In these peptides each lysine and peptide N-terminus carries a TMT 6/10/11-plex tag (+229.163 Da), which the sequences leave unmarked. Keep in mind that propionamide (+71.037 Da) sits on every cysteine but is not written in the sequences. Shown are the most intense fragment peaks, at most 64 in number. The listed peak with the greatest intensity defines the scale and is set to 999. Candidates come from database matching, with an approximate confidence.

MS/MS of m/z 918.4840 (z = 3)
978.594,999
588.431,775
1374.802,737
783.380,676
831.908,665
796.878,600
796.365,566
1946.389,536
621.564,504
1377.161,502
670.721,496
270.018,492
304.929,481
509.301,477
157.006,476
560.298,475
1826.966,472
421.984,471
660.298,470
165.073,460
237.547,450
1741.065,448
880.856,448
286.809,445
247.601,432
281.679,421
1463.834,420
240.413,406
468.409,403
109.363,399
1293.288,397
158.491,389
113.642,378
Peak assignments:
y3 588.43
y6 978.59
y10 1374.80
b3 509.30
b12++ 796.37
b13++ 831.91
Best match: AAHVFFTDSCPDALFNELVK - 90%
PTMs: only the fixed ones | Theoretical neutral mass: 2752.4300 Da | Intensity explained: 25% | Precursor neutral mass: 2752.430 Da | Residues whose order the peaks leave open: A1-H3, V4-C10, P11-D12, F15-E17, L18-K20

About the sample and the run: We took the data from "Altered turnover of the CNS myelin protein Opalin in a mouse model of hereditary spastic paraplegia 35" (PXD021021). Derived from Mus musculus. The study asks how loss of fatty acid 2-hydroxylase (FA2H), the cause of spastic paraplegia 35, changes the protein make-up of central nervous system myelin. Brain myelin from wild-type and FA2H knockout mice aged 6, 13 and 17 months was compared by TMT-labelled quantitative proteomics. Protein digestion was performed with trypsin. The mass spectrometer was LTQ Orbitrap Velos. Peaks come from MaxQuant's processed lists, in which most multiply charged fragments are given as 1+.